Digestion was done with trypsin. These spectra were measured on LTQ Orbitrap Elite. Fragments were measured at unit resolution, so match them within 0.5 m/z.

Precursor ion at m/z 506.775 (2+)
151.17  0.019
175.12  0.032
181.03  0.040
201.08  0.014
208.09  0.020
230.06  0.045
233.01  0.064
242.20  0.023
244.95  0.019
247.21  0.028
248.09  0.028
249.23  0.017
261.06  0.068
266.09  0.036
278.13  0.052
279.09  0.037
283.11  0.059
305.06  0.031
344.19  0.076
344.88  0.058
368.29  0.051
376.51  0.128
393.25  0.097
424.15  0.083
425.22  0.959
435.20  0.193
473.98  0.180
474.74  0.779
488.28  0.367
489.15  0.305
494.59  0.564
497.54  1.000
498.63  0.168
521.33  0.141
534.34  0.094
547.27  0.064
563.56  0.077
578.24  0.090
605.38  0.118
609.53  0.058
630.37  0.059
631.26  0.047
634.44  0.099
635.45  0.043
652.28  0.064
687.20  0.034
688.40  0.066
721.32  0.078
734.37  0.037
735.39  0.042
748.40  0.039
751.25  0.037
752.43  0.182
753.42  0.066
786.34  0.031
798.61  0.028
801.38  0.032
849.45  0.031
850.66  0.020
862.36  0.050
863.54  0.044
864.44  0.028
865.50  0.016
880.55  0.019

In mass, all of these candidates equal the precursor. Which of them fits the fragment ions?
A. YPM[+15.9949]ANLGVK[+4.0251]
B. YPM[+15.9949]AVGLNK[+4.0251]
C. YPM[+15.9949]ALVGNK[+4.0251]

B = YPM[+15.9949]AVGLNK[+4.0251].

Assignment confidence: 0.99
Fragment annotation: 151.17 = y1 | 247.21 = y2-H2O | 248.09 = y2-NH3 | 261.06 = b2 | 376.51 = y7++ | 425.22 = y8++ | 435.20 = y4 | 497.54 = prec-H2O++ | 534.34 = y5 | 578.24 = b5 | 605.38 = y6 | 734.37 = y7-H2O | 735.39 = y7-NH3 | 748.40 = b7 | 752.43 = y7 | 753.42 = y7 iso1 | 849.45 = y8 | 862.36 = b8